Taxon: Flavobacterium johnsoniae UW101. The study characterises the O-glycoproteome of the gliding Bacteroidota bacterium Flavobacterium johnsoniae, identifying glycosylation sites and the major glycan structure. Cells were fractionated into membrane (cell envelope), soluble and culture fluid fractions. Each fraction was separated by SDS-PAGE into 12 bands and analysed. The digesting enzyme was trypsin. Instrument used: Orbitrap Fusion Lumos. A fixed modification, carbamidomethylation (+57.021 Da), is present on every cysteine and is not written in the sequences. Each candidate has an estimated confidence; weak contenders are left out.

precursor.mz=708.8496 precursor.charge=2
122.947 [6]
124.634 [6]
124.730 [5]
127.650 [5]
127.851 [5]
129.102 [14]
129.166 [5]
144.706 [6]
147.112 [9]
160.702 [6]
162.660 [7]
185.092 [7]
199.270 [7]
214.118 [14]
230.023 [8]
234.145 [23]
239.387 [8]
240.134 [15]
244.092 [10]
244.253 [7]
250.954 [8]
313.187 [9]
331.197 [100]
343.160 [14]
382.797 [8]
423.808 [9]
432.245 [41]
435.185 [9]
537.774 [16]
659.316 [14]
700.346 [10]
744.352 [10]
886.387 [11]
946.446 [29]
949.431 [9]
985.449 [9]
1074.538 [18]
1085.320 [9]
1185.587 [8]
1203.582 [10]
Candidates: {"VNEKDDNAVTPSK": 0.99}
Mods: none | Molecular formula: C58H97N17O24 | Calculated monoisotopic mass: 1415.6892 Da | Share of listed intensity explained: 68% | Cleavages seen: 9 of 12 | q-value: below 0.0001 | Source protein: Possible lipoprotein carrier protein LolA (Fjoh_2111, A5FI22) | Taxon: Flavobacterium johnsoniae
Fragment annotation:
147.112,y1
234.145,y2
331.197,y3
432.245,y4
946.446,y9
1074.538,y10
537.774,y10(2+)
1203.582,y11
659.316,y12(2+)
214.118,b2
343.160,b3
886.387,b8
985.449,b9
129.102,y1-H2O
313.187,y3-H2O
435.185,b8-NH3(2+)
185.092,PS internal
244.092,NE internal